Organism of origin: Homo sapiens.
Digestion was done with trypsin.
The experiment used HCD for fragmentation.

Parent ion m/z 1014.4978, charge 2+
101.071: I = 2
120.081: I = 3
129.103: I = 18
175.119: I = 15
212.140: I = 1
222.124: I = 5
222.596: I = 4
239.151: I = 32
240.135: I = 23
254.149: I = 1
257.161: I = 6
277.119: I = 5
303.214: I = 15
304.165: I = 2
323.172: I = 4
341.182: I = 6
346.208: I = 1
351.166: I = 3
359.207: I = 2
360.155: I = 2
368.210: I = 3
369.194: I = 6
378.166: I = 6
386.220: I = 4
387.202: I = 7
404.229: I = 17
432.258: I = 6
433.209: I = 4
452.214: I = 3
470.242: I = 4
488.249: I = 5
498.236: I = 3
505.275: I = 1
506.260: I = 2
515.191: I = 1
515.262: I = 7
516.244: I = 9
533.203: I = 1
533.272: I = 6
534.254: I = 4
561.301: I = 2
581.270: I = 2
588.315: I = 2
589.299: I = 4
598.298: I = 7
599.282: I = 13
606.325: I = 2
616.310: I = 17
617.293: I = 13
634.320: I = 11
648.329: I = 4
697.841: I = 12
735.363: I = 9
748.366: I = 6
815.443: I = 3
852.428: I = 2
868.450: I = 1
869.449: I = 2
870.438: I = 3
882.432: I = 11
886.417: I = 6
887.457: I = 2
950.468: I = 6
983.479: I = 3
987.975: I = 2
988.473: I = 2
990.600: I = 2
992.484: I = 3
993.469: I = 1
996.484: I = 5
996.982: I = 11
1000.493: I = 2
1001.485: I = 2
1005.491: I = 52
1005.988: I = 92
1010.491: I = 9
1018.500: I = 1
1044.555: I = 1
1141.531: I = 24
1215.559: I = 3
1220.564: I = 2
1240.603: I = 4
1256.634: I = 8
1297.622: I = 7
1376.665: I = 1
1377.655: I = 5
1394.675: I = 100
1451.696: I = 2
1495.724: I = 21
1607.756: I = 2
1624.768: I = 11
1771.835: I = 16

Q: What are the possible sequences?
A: QKFETPGVMQFSSEEKR (confident)

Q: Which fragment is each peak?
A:
a1 101.07
Imm-F 120.08
y1 175.12
b2-H2O 239.15
b2-NH3 240.14
internal PGV 254.15
b2 257.16
internal FE 277.12
y2 303.21
internal FET-H2O 360.16
internal FET 378.17
b3-H2O 386.22
b3-NH3 387.20
b3 404.23
y3 432.26
a4 505.28
internal KFET 506.26
b4-H2O 515.26
b4-NH3 516.24
b4 533.27
y4 561.30
a5 606.33
b5-H2O 616.31
b5-NH3 617.29
b5 634.32
y5 648.33
y12 2+ 697.84
y6 735.36
y13 2+ 748.37
b8-H2O 869.45
b8-NH3 870.44
y7 882.43
y15 2+ 886.42
b8 887.46
y16 2+ 950.47
y8-H2O 992.48
y8-NH3 993.47
b9-H2O 1000.49
b9-NH3 1001.49
p-H2O 2+ 1005.49
p-NH3 2+ 1005.99
y8 1010.49
b9 1018.50
y9 1141.53
y10 1240.60
y11 1297.62
y12-H2O 1376.67
y12-NH3 1377.66
y12 1394.68
y13 1495.72
y14 1624.77
y15 1771.84

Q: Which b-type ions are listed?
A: b2, b3, b4, b5, b8 and b9.